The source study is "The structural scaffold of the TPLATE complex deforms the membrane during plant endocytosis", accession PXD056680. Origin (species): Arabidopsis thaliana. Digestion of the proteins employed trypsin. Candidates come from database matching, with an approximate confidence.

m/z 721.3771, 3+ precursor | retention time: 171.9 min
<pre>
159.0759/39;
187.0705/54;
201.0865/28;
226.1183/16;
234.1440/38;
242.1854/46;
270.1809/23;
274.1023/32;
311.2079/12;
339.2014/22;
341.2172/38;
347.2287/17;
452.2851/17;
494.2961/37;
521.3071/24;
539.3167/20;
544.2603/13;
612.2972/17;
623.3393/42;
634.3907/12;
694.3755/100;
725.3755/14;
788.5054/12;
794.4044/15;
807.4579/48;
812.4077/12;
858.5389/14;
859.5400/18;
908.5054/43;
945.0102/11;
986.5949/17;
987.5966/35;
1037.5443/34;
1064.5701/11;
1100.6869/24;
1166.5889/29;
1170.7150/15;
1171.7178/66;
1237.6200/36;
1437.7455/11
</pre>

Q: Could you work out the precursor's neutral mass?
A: M = (m/z − 1.00728) × 3 = 2161.109 Da.

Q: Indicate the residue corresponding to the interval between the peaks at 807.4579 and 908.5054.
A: The step is 101.0475; threonine (T) has residue mass 101.0477 and matches it.

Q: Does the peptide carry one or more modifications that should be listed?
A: None to report.

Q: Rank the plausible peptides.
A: DASPAGLLSIAEETLAEFLSK
Match confidence: 0.99
Not ruled out: n/a

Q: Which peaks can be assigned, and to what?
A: a2 at 159.08 | b2 at 187.07 | int. AE at 201.09 | int. PAG at 226.12 | y2 at 234.14 | b3 at 274.10 | int. PAGL at 339.20 | y3 at 347.23 | int. PAGLL at 452.29 | y4 at 494.30 | int. PAGLLS at 539.32 | b7 at 612.30 | y5 at 623.34 | y6 at 694.38 | b8 at 725.38 | b9-H2O at 794.40 | y7 at 807.46 | b9 at 812.41 | y8 at 908.51 | y18++ at 945.01 | y9 at 1037.54 | y10 at 1166.59 | y11 at 1237.62 | y13 at 1437.75

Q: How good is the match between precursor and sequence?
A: The mass error is -2.8 ppm, as the calculated m/z is 721.3791.

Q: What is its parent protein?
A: Homeobox-leucine zipper protein ATHB-15 (ATHB-15, Q9ZU11), residues 152 to 172 (not unique: other genes encoding it, 3).

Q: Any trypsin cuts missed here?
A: No site was missed.

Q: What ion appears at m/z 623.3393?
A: The annotation at m/z 623.3393 is y5, which stands for the last 5 residues (EFLSK), charge 1+.